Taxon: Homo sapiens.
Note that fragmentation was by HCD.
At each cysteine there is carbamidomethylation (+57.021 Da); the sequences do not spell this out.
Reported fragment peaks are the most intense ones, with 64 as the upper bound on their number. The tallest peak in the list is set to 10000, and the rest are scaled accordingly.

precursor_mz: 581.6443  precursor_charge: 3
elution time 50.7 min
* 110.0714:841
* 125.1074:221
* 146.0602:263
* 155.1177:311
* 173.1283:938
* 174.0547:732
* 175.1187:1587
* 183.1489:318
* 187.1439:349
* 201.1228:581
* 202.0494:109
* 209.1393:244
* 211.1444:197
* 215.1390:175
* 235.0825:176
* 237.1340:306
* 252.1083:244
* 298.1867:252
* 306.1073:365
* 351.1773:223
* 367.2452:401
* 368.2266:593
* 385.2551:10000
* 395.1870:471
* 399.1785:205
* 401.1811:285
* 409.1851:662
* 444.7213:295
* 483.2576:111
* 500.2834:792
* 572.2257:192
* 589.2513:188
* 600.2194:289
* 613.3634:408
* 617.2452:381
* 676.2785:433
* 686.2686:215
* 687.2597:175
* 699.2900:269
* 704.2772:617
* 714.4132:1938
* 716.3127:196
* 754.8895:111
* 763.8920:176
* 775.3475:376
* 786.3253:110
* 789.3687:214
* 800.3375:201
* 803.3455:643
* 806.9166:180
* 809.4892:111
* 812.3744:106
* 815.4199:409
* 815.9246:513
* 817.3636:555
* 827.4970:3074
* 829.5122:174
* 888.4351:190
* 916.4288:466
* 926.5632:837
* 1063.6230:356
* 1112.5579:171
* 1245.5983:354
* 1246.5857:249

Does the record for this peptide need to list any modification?
Negative.

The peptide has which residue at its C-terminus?
Arginine (R).

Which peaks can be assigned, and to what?
- 385.2551: y3
- 827.4970: y7
- 714.4132: y6
- 175.1187: y1
- 173.1283: a2
- 110.0714: H immonium
- 500.2834: y4
- 368.2266: y3-NH3
- 201.1228: b2
- 815.9246: y13^2 isotope
- 815.4199: y13^2
- 613.3634: y5
- 367.2452: y3-H2O
- 187.1439: internal-LT-CO
- 183.1489: internal-PI-CO
- 252.1083: internal-NH
- 399.1785: internal-FNH
- 211.1444: internal-PI
- 215.1390: internal-LT
- 809.4892: y7-H2O
- 483.2576: y4-NH3

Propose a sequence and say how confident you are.
1. LSWFNHMLTIDPIR [0.90]

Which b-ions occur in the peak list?
b2.

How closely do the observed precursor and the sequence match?
The calculated value is m/z 581.6397, and the resulting error is +7.8 ppm.